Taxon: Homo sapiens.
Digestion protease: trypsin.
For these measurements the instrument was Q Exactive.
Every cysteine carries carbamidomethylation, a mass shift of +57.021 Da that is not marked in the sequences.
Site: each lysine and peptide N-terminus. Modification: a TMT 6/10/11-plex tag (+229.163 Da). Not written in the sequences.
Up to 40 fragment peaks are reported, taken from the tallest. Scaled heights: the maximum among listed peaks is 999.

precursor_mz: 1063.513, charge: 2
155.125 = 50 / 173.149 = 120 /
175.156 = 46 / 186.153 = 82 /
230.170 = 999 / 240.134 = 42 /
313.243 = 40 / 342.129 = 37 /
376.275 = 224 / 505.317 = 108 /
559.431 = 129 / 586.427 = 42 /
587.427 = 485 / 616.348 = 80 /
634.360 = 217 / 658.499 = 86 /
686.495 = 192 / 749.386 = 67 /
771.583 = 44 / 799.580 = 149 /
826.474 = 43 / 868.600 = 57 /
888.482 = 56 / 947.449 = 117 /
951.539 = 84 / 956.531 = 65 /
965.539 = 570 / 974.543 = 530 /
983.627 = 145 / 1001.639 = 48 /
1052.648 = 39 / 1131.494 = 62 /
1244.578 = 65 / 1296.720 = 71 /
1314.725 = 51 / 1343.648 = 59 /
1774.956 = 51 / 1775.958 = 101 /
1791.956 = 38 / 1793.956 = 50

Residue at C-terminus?
Lysine, written K.

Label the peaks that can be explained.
[(376.275, "y_1 +K"), (505.317, "y_2 +E"), (634.360, "y_3 +E"), (749.386, "y_4 +D"), (587.427, "b_1 +K"), (686.495, "b_2 +V"), (799.580, "b_3 +L"), (616.348, "y_3-H2O"), (947.449, "y_6-H3PO4"), (868.600, "b_4-H3PO4"), (983.627, "b_5-H3PO4"), (559.431, "a_1"), (658.499, "a_2"), (771.583, "a_3"), (230.170, "tag ion")]

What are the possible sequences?
KVLS[Phospho]DS[Phospho]EDEEK - very strong

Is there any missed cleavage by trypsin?
1, located after K1.